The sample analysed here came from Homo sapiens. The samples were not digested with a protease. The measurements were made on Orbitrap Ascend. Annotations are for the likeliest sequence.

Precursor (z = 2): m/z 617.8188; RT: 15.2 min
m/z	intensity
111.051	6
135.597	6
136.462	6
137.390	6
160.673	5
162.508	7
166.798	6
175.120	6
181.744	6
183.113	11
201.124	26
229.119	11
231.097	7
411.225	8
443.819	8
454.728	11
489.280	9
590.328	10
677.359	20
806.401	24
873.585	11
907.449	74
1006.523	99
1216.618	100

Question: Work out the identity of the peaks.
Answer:
  175.120 y1
  201.124 a2
  229.119 b2
  231.097 internal TE
  411.225 b4-H2O
  489.280 y4
  590.328 y5
  677.359 y6
  806.401 y7
  907.449 y8
  1006.523 y9

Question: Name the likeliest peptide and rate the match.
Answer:
- EVVTESTGKER (99%)

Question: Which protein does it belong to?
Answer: Transcription elongation factor SPT5 (SUPT5H, O00267), residues 406 to 416.